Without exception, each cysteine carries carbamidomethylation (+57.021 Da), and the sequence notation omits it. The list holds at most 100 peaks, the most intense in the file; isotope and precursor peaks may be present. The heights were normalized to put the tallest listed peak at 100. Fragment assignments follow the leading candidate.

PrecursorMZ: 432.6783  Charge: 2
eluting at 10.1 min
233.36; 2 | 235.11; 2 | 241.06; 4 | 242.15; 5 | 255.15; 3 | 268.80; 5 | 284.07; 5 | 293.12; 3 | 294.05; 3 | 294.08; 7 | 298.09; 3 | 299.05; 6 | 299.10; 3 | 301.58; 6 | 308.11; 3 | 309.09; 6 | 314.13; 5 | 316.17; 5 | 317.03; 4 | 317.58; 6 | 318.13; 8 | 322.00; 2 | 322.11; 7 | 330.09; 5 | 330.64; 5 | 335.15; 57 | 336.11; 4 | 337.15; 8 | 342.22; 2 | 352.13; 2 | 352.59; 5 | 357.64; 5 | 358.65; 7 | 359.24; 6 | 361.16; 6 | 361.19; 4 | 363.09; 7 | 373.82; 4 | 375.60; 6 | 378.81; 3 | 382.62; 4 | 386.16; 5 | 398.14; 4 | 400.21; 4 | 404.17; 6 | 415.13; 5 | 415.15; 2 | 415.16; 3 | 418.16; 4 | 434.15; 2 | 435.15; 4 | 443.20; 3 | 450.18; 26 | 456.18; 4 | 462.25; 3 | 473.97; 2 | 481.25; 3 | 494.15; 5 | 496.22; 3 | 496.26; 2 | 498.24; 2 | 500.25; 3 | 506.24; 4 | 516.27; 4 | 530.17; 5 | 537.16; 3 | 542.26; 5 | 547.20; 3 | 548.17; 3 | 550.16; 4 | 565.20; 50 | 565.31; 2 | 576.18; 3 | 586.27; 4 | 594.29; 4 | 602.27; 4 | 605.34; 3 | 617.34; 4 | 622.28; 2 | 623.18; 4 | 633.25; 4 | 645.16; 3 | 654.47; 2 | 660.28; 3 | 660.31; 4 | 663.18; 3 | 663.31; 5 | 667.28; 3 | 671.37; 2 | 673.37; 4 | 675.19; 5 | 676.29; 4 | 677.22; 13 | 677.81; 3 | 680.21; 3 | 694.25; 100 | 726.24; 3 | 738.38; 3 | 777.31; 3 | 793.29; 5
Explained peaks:
y2 +CR	335.15
y3 +D	450.18
y4 +D	565.20
y5 +E	694.25
y2-NH3	318.13
y5-NH3	677.22
Likeliest peptide: AVEDDCR
Est. probability: 99%
Modified residues: only the fixed ones | Monoisotopic mass: 863.3443 Da | Matched intensity: 40% | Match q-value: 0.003 | Protein: Outer membrane lipoprotein Blc (CCNA_03011, A0A0H3CC38) | Species: Caulobacter vibrioides | Measured neutral mass: 863.342 Da | Specificity: one end was not made by the enzyme

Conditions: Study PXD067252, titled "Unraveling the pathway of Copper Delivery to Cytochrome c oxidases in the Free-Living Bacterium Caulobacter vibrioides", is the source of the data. Sample organism: Caulobacter vibrioides NA1000. Experimental condition: strain: NA1000; material: whole cells. The proteins were cleaved with trypsin. MS/MS acquired on timsTOF Pro.